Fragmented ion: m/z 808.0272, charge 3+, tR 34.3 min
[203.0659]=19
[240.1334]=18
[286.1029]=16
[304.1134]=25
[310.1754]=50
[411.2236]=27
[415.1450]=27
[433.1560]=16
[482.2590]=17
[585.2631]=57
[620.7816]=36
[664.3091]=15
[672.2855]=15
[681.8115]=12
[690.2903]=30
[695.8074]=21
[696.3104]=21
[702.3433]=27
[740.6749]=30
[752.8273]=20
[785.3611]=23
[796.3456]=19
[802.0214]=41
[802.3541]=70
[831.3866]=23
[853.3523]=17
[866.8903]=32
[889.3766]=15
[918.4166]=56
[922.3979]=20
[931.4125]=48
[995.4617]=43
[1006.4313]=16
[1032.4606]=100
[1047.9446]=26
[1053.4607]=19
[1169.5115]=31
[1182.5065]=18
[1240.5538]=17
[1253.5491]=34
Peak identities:
  310.1754 y2
  411.2236 y3
  482.2590 y4
  702.3433 y6
  831.3866 y7
  918.4166 y8
  1032.4606 y9
  1169.5115 y10
  585.2631 y10²⁺
  1240.5538 y11
  620.7816 y11²⁺
  785.3611 y14²⁺
  866.8903 y15²⁺
  931.4125 y16²⁺
  995.4617 y17²⁺
  740.6749 y19³⁺
  203.0659 b2
  304.1134 b3
  433.1560 b4
  690.2903 b6
  853.3523 b7
  1053.4607 b9
  1182.5065 b10
  1253.5491 b11
  695.8074 b12²⁺
  752.8273 b13²⁺
  796.3456 b14²⁺
  889.3766 b16²⁺
  1006.4313 b18²⁺
  286.1029 b3-H2O
  415.1450 b4-H2O
  672.2855 b6-H2O
  1047.9446 b19-H2O²⁺
  802.0214 precursor-H2O³⁺
  802.3541 precursor-NH3³⁺
  696.3104 b12²⁺ isotope
Proposed sequence: SDTEKEYSLEAHNSEGYATYK, secure, 99%
Molecular formula: C104H152N26O41 | Error: -0.4 ppm | Bonds covered: 17 of 20 | Precursor neutral mass: 2421.060 Da | Order not fixed by the main ion series: S1-D2, S8-L9, Y20-K21

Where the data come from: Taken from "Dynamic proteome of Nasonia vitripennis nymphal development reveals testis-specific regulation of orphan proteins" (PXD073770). Organism: Nasonia vitripennis. Proteolysis: trypsin. Instrument | Q Exactive HF.